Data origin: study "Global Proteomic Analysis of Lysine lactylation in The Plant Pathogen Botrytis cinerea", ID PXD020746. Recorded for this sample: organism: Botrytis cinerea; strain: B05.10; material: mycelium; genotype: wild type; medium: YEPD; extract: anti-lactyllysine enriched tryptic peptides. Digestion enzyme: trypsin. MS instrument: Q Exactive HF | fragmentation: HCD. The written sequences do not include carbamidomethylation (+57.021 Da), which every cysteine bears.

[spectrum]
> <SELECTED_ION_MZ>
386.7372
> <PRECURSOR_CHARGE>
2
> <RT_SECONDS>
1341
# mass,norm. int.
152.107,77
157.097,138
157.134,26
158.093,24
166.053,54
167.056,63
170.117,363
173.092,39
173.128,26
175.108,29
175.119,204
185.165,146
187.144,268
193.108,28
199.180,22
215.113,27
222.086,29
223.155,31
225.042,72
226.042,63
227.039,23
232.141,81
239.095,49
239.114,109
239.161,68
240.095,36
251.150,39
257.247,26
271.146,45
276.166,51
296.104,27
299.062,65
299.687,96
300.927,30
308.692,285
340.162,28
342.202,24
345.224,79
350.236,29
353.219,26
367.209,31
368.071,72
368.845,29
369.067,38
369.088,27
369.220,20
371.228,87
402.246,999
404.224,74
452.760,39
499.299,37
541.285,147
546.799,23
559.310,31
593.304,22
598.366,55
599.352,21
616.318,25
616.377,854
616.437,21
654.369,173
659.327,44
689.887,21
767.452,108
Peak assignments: 157.10 b2; 158.09 y1-NH3; 175.12 y1; 215.11 y2-NH3; 232.14 y2; 308.69 y5^2; 345.22 y3; 353.22 b3-H2O; 371.23 b3; 402.25 y4; 599.35 y5-NH3; 616.38 y5
Best candidate: GVK(hib)GLGR
Confidence: 90%
Other candidates: n/a
Modifications: hydroxyisobutyrylation on K3
Precursor mass error: -0.6 ppm
Matched intensity: 48%
Observed mass: 771.460 Da
Residues whose order the peaks leave open: G1-V2